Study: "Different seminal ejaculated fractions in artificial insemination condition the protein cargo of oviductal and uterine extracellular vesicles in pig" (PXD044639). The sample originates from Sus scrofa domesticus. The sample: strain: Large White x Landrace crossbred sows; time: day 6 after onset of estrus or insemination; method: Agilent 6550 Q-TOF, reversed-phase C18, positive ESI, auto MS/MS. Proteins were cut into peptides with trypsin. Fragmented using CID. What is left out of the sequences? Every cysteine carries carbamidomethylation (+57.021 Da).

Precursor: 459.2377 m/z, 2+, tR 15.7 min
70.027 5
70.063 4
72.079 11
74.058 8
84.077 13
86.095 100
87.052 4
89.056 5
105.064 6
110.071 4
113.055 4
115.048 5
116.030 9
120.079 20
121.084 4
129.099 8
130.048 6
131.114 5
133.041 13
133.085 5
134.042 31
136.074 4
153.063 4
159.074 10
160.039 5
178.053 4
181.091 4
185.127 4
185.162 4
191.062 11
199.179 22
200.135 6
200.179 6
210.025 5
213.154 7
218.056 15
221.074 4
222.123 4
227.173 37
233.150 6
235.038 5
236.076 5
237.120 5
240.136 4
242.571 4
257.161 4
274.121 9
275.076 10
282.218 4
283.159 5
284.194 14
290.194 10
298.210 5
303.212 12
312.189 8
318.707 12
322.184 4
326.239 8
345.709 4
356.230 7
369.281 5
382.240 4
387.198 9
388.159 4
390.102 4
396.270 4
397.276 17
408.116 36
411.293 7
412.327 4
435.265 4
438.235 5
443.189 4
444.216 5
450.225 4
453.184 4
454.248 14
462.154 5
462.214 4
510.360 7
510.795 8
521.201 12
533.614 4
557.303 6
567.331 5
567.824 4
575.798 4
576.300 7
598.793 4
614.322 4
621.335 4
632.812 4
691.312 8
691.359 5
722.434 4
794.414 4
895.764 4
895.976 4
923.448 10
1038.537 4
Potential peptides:
* ILVALCGGD (prob. 95%)
Mods: only the fixed ones; Elemental formula: C39H68N10O13S; Precursor error: -8.7 ppm; Cleavages seen: 6 of 8; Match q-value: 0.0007; Protein match: Annexin A1 (ANXA1, P19619); Residues: 338-346; Organism: Sus scrofa; Observed mass: 916.461 Da; Residues whose order the peaks leave open: C6-G7
Fragment matches: 72.079: Imm-V; 86.095: Imm-L/I; 133.041: Imm-C(cam); 134.042: y1; 191.062: y2; 199.179: a2; 227.173: b2; 284.194: internal LVA; 326.239: b3; 369.281: a4; 388.159: internal LCGG; 390.102: y4-H2O; 397.276: b4; 408.116: y4; 450.225: p-H2O²⁺; 510.360: b5; 521.201: y5; 691.312: y7